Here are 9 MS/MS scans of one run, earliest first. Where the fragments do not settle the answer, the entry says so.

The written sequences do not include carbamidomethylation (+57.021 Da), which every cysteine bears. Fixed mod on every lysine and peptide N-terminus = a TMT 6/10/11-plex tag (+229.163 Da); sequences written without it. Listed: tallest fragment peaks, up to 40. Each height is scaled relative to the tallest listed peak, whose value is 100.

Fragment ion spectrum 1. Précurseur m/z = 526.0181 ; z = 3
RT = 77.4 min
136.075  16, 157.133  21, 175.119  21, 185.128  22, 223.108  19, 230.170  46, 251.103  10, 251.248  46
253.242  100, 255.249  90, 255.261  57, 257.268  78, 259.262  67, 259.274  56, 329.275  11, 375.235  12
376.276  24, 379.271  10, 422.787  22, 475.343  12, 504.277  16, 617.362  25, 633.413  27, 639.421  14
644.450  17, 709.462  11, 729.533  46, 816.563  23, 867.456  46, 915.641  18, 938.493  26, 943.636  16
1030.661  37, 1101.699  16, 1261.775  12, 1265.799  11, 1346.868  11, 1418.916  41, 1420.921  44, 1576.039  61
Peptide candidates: {"KGVSLSAVK": "fairly high, 90%"}
Backbone bonds with an ion: 5 of 8; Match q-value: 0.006; Neutral mass: 1575.032 Da
Interpreted peaks:
136.075  16 "unassigned", 157.133  21 "unassigned", 175.119  21 "unassigned", 185.128  22 "unassigned", 223.108  19 "unassigned", 230.170  46 "tag ion", 251.103  10 "unassigned", 251.248  46 "unassigned"
253.242  100 "unassigned", 255.249  90 "unassigned", 255.261  57 "unassigned", 257.268  78 "unassigned", 259.262  67 "unassigned", 259.274  56 "unassigned", 329.275  11 "unassigned", 375.235  12 "unassigned"
376.276  24 "y1", 379.271  10 "unassigned", 422.787  22 "unassigned", 475.343  12 "y2", 504.277  16 "unassigned", 617.362  25 "unassigned", 633.413  27 "y4", 639.421  14 "unassigned"
644.450  17 "b2", 709.462  11 "unassigned", 729.533  46 "unassigned", 816.563  23 "unassigned", 867.456  46 "unassigned", 915.641  18 "a5", 938.493  26 "unassigned", 943.636  16 "b5"
1030.661  37 "b6", 1101.699  16 "b7", 1261.775  12 "unassigned", 1265.799  11 "unassigned", 1346.868  11 "unassigned", 1418.916  41 "unassigned", 1420.921  44 "unassigned", 1576.039  61 "prec"

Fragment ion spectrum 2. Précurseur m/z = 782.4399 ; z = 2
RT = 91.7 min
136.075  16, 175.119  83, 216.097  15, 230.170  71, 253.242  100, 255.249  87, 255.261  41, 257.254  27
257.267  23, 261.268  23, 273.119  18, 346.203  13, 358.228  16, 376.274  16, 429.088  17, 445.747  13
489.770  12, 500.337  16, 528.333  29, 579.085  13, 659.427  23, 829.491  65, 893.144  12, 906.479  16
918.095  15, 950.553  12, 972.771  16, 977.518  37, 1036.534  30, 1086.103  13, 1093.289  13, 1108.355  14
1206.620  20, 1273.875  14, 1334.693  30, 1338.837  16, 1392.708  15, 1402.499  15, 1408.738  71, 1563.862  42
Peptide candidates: {"QGIYSQAVVVDR": "fairly high, 90%"}
Backbone bonds with an ion: 5 of 11; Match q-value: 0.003; Neutral mass: 1562.865 Da
Interpreted peaks:
136.075  16 "Imm-Y", 175.119  83 "y1", 216.097  15 "unassigned", 230.170  71 "tag ion", 253.242  100 "unassigned", 255.249  87 "unassigned", 255.261  41 "unassigned", 257.254  27 "unassigned"
257.267  23 "unassigned", 261.268  23 "unassigned", 273.119  18 "y2-NH3", 346.203  13 "unassigned", 358.228  16 "b1", 376.274  16 "unassigned", 429.088  17 "unassigned", 445.747  13 "unassigned"
489.770  12 "unassigned", 500.337  16 "a3", 528.333  29 "b3", 579.085  13 "unassigned", 659.427  23 "unassigned", 829.491  65 "unassigned", 893.144  12 "unassigned", 906.479  16 "b6"
918.095  15 "unassigned", 950.553  12 "unassigned", 972.771  16 "unassigned", 977.518  37 "b7", 1036.534  30 "y9", 1086.103  13 "unassigned", 1093.289  13 "unassigned", 1108.355  14 "unassigned"
1206.620  20 "y11", 1273.875  14 "unassigned", 1334.693  30 "unassigned", 1338.837  16 "unassigned", 1392.708  15 "unassigned", 1402.499  15 "unassigned", 1408.738  71 "unassigned", 1563.862  42 "prec"

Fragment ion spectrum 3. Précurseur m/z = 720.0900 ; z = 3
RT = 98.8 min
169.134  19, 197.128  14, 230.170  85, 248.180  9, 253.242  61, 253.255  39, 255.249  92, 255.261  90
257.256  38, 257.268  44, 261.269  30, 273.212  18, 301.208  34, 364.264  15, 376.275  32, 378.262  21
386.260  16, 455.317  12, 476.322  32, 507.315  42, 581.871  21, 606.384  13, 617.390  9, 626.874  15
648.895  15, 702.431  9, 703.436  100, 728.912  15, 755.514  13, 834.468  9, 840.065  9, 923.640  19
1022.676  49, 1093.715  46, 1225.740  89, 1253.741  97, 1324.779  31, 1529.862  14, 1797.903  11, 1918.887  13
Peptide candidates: {"APKPVAACAMPVMK": "high, 99%"}
Backbone bonds with an ion: 11 of 13; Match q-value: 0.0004; Neutral mass: 2157.248 Da
Interpreted peaks:
169.134  19 "internal-PV-CO", 197.128  14 "internal-PV", 230.170  85 "tag ion", 248.180  9 "unassigned", 253.242  61 "unassigned", 253.255  39 "unassigned", 255.249  92 "unassigned", 255.261  90 "unassigned"
257.256  38 "unassigned", 257.268  44 "unassigned", 261.269  30 "unassigned", 273.212  18 "a1", 301.208  34 "b1", 364.264  15 "unassigned", 376.275  32 "y1", 378.262  21 "b3^2"
386.260  16 "unassigned", 455.317  12 "internal-PK", 476.322  32 "b5^2", 507.315  42 "y2", 581.871  21 "unassigned", 606.384  13 "y3", 617.390  9 "unassigned", 626.874  15 "unassigned"
648.895  15 "unassigned", 702.431  9 "unassigned", 703.436  100 "y4", 728.912  15 "unassigned", 755.514  13 "b3", 834.468  9 "unassigned", 840.065  9 "unassigned", 923.640  19 "unassigned"
1022.676  49 "b6", 1093.715  46 "b7", 1225.740  89 "a8", 1253.741  97 "b8", 1324.779  31 "b9", 1529.862  14 "unassigned", 1797.903  11 "unassigned", 1918.887  13 "unassigned"

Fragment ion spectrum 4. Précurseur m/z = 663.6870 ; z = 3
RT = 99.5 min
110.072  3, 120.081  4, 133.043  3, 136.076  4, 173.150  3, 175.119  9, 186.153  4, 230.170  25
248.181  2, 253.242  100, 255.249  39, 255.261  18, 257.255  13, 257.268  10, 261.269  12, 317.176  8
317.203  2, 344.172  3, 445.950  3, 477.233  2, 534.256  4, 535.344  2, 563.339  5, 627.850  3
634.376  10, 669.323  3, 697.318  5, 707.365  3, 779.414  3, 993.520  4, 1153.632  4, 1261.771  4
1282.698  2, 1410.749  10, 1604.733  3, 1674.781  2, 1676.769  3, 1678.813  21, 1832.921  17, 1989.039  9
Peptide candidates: {"SCGYVKEQFAWR": "fairly high, 90%"}
Backbone bonds with an ion: 8 of 11; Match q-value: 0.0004; Neutral mass: 1988.039 Da
Interpreted peaks:
110.072  3 "unassigned", 120.081  4 "Imm-F", 133.043  3 "Imm-C(cam)", 136.076  4 "Imm-Y", 173.150  3 "unassigned", 175.119  9 "y1", 186.153  4 "unassigned", 230.170  25 "tag ion"
248.181  2 "unassigned", 253.242  100 "unassigned", 255.249  39 "unassigned", 255.261  18 "unassigned", 257.255  13 "unassigned", 257.268  10 "unassigned", 261.269  12 "unassigned", 317.176  8 "unassigned"
317.203  2 "b1", 344.172  3 "y2-NH3", 445.950  3 "unassigned", 477.233  2 "b2", 534.256  4 "b3", 535.344  2 "unassigned", 563.339  5 "unassigned", 627.850  3 "unassigned"
634.376  10 "unassigned", 669.323  3 "a4", 697.318  5 "b4", 707.365  3 "y5", 779.414  3 "b9^2", 993.520  4 "unassigned", 1153.632  4 "unassigned", 1261.771  4 "unassigned"
1282.698  2 "b7", 1410.749  10 "b8", 1604.733  3 "unassigned", 1674.781  2 "unassigned", 1676.769  3 "unassigned", 1678.813  21 "unassigned", 1832.921  17 "unassigned", 1989.039  9 "prec"

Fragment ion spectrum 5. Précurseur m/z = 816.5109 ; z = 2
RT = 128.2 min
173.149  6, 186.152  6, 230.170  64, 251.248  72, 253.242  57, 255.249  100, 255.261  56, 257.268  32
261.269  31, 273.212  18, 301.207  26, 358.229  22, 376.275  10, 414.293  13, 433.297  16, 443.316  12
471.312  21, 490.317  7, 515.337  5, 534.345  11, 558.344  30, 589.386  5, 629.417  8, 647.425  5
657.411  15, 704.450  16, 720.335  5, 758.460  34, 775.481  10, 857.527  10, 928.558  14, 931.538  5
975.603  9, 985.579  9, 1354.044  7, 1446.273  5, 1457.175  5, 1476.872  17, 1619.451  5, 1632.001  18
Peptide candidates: {"AGISVTVAGLTGK": "high, 99%"}
Backbone bonds with an ion: 12 of 12; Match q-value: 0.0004; Neutral mass: 1631.007 Da
Interpreted peaks:
173.149  6 "unassigned", 186.152  6 "unassigned", 230.170  64 "tag ion", 251.248  72 "unassigned", 253.242  57 "unassigned", 255.249  100 "unassigned", 255.261  56 "unassigned", 257.268  32 "unassigned"
261.269  31 "unassigned", 273.212  18 "a1", 301.207  26 "b1", 358.229  22 "b2", 376.275  10 "y1", 414.293  13 "unassigned", 433.297  16 "y2", 443.316  12 "a3"
471.312  21 "b3", 490.317  7 "unassigned", 515.337  5 "unassigned", 534.345  11 "y3", 558.344  30 "b4", 589.386  5 "unassigned", 629.417  8 "y4-H2O", 647.425  5 "y4"
657.411  15 "b5", 704.450  16 "y5", 720.335  5 "unassigned", 758.460  34 "b6", 775.481  10 "y6", 857.527  10 "b7", 928.558  14 "b8", 931.538  5 "unassigned"
975.603  9 "y8", 985.579  9 "b9", 1354.044  7 "unassigned", 1446.273  5 "unassigned", 1457.175  5 "unassigned", 1476.872  17 "unassigned", 1619.451  5 "unassigned", 1632.001  18 "prec"
Apparently also in the isolation window: ALTGPVYLVGGK/2 at m/z 817.01, with 414.293 b2 | 490.317 y3 | 515.337 b3 | 589.386 y4 | 931.538 b7

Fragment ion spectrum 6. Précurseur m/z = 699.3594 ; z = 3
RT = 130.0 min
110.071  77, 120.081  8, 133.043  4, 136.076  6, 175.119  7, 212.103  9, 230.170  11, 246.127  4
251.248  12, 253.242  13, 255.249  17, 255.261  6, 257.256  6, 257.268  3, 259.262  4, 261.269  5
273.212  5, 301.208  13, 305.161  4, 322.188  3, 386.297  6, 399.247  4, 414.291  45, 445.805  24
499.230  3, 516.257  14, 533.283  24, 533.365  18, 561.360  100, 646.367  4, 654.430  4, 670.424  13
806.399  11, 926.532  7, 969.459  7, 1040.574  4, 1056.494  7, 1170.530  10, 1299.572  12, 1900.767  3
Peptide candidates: {"ALFHVENSYCIPNFR": "high, 99%"}
Backbone bonds with an ion: 12 of 14; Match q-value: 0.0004; Neutral mass: 2095.056 Da
Interpreted peaks:
110.071  77 "Imm-H", 120.081  8 "Imm-F", 133.043  4 "Imm-C(cam)", 136.076  6 "Imm-Y", 175.119  7 "y1", 212.103  9 "internal-PN", 230.170  11 "tag ion", 246.127  4 "unassigned"
251.248  12 "unassigned", 253.242  13 "unassigned", 255.249  17 "unassigned", 255.261  6 "unassigned", 257.256  6 "unassigned", 257.268  3 "unassigned", 259.262  4 "unassigned", 261.269  5 "unassigned"
273.212  5 "a1", 301.208  13 "b1", 305.161  4 "y2-NH3", 322.188  3 "y2", 386.297  6 "a2", 399.247  4 "b5^2", 414.291  45 "b2", 445.805  24 "unassigned"
499.230  3 "unassigned", 516.257  14 "y4-NH3", 533.283  24 "y4", 533.365  18 "a3", 561.360  100 "b3", 646.367  4 "y5", 654.430  4 "unassigned", 670.424  13 "unassigned"
806.399  11 "y6", 926.532  7 "b6", 969.459  7 "y7", 1040.574  4 "b7", 1056.494  7 "y8", 1170.530  10 "y9", 1299.572  12 "y10", 1900.767  3 "unassigned"

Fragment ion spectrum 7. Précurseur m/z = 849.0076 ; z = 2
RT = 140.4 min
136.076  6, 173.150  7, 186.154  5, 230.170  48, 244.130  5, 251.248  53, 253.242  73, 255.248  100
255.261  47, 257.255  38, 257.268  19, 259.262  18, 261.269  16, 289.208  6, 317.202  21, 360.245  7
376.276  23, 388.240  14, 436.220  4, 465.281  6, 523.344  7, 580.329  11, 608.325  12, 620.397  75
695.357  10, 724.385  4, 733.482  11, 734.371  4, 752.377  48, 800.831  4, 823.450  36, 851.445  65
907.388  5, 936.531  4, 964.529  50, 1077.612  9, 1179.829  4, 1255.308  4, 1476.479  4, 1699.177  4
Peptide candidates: {"SAGYSGVLIPFK": "high, 99%"}
Backbone bonds with an ion: 10 of 11; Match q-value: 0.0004; Neutral mass: 1696.001 Da
Interpreted peaks:
136.076  6 "Imm-Y", 173.150  7 "unassigned", 186.154  5 "unassigned", 230.170  48 "tag ion", 244.130  5 "internal-SGV", 251.248  53 "unassigned", 253.242  73 "unassigned", 255.248  100 "unassigned"
255.261  47 "unassigned", 257.255  38 "unassigned", 257.268  19 "unassigned", 259.262  18 "unassigned", 261.269  16 "unassigned", 289.208  6 "a1", 317.202  21 "b1", 360.245  7 "a2"
376.276  23 "y1", 388.240  14 "b2", 436.220  4 "unassigned", 465.281  6 "unassigned", 523.344  7 "y2", 580.329  11 "a4", 608.325  12 "b4", 620.397  75 "y3"
695.357  10 "b5", 724.385  4 "a6", 733.482  11 "y4", 734.371  4 "b6-H2O", 752.377  48 "b6", 800.831  4 "unassigned", 823.450  36 "a7", 851.445  65 "b7"
907.388  5 "unassigned", 936.531  4 "a8", 964.529  50 "b8", 1077.612  9 "b9", 1179.829  4 "unassigned", 1255.308  4 "unassigned", 1476.479  4 "unassigned", 1699.177  4 "unassigned"

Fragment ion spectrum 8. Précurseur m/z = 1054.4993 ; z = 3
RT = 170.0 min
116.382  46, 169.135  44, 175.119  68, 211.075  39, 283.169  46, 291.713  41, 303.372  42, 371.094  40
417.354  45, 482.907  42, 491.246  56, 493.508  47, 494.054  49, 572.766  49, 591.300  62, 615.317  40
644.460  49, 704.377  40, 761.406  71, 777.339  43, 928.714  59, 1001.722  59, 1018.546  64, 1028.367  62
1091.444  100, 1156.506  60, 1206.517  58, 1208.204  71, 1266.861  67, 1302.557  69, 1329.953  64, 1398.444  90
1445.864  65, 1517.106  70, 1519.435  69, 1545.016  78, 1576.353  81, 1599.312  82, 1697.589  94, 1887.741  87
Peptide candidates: {"EMTIGYGTTENSPVTFLGCPLDNMER": "low, 60%"}
Neutral mass: 3160.476 Da
Interpreted peaks:
116.382  46 "unassigned", 169.135  44 "unassigned", 175.119  68 "y1", 211.075  39 "unassigned", 283.169  46 "unassigned", 291.713  41 "unassigned", 303.372  42 "unassigned", 371.094  40 "unassigned"
417.354  45 "unassigned", 482.907  42 "unassigned", 491.246  56 "unassigned", 493.508  47 "unassigned", 494.054  49 "unassigned", 572.766  49 "unassigned", 591.300  62 "b3", 615.317  40 "unassigned"
644.460  49 "unassigned", 704.377  40 "b4", 761.406  71 "b5", 777.339  43 "unassigned", 928.714  59 "unassigned", 1001.722  59 "unassigned", 1018.546  64 "unassigned", 1028.367  62 "unassigned"
1091.444  100 "y9", 1156.506  60 "unassigned", 1206.517  58 "unassigned", 1208.204  71 "unassigned", 1266.861  67 "unassigned", 1302.557  69 "unassigned", 1329.953  64 "unassigned", 1398.444  90 "unassigned"
1445.864  65 "unassigned", 1517.106  70 "unassigned", 1519.435  69 "unassigned", 1545.016  78 "unassigned", 1576.353  81 "unassigned", 1599.312  82 "unassigned", 1697.589  94 "unassigned", 1887.741  87 "unassigned"

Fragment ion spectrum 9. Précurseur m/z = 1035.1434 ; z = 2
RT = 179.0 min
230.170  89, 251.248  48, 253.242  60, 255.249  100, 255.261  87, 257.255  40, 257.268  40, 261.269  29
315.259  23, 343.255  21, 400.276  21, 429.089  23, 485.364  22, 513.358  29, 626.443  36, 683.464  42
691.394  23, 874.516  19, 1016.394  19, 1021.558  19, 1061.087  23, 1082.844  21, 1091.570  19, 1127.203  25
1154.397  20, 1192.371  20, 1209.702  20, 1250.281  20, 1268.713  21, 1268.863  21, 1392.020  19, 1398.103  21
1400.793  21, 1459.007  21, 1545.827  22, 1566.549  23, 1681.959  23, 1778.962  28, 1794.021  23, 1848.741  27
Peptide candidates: {"LGLLGLANTLAIEGQK": "fairly high, 90%"}
Backbone bonds with an ion: 6 of 15; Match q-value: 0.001; Neutral mass: 2068.272 Da
Interpreted peaks:
230.170  89 "tag ion", 251.248  48 "unassigned", 253.242  60 "unassigned", 255.249  100 "unassigned", 255.261  87 "unassigned", 257.255  40 "unassigned", 257.268  40 "unassigned", 261.269  29 "unassigned"
315.259  23 "a1", 343.255  21 "b1", 400.276  21 "b2", 429.089  23 "unassigned", 485.364  22 "a3", 513.358  29 "b3", 626.443  36 "b4", 683.464  42 "b5"
691.394  23 "unassigned", 874.516  19 "y6", 1016.394  19 "unassigned", 1021.558  19 "unassigned", 1061.087  23 "unassigned", 1082.844  21 "unassigned", 1091.570  19 "unassigned", 1127.203  25 "unassigned"
1154.397  20 "unassigned", 1192.371  20 "unassigned", 1209.702  20 "unassigned", 1250.281  20 "unassigned", 1268.713  21 "unassigned", 1268.863  21 "unassigned", 1392.020  19 "unassigned", 1398.103  21 "unassigned"
1400.793  21 "unassigned", 1459.007  21 "unassigned", 1545.827  22 "unassigned", 1566.549  23 "unassigned", 1681.959  23 "unassigned", 1778.962  28 "unassigned", 1794.021  23 "unassigned", 1848.741  27 "unassigned"

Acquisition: The sample material stems from Cyprinodon variegatus. The study asks how the synthetic estrogen ethinyl estradiol changes the liver proteome of adult male sheepshead minnow. Fish were exposed to 100 ng/L ethinyl estradiol or a DMSO solvent control for 7 days. Five pools per treatment, each of three fish, were labelled in one TMT10-plex set and split into 8 fractions. Conditions of this sample: run type: fraction series; material: liver; sex: male; TMT mix: 5 ethinyl estradiol 100 ng/L pools and 5 solvent control (DMSO) pools; time: 7 days exposure. The protein sample was treated with trypsin for digestion. What were the spectra measured on? LTQ Orbitrap Elite.